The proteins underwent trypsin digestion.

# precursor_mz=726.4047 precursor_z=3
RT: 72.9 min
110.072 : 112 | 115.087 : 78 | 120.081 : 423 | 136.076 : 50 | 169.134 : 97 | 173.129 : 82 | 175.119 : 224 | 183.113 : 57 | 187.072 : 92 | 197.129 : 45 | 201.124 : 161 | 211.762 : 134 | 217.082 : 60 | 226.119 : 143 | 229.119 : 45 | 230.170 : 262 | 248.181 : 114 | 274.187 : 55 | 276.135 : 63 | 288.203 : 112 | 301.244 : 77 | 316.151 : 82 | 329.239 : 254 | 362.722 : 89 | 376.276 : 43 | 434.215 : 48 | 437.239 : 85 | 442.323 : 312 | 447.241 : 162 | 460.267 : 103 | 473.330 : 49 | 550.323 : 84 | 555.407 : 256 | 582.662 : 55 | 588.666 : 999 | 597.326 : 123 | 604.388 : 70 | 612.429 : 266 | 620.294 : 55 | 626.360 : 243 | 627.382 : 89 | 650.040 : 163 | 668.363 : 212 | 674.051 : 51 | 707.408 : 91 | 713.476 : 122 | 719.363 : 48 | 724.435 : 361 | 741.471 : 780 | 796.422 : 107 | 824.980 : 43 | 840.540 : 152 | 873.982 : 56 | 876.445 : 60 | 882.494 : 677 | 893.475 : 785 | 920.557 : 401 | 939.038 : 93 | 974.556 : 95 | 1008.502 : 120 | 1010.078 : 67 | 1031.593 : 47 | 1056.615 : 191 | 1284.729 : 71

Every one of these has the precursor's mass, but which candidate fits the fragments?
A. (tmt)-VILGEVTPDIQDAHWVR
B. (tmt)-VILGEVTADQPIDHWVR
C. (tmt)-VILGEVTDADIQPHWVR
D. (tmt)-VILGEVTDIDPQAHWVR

Final answer: D, (tmt)-VILGEVTDIDPQAHWVR.

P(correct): 99%
Annotated peaks: {"110.072": "imm. H", "173.129": "int VT-CO", "175.119": "y1", "183.113": "int VT-H2O", "187.072": "int GE", "201.124": "int VT", "217.082": "int TD", "226.119": "int PQ", "229.119": "int EV", "230.170": "tag ion", "274.187": "y2", "301.244": "a1", "316.151": "int VTD", "329.239": "b1", "434.215": "int PQAH", "442.323": "b2", "447.241": "y7²⁺", "460.267": "y3", "555.407": "b3", "597.326": "y4", "612.429": "b4", "620.294": "int PQAHW", "668.363": "y5", "713.476": "a5", "719.363": "int PQAHWV", "741.471": "b5", "796.422": "y6", "840.540": "b6", "876.445": "y7-NH3", "893.475": "y7", "1008.502": "y8", "1056.615": "b8", "1284.729": "b10"}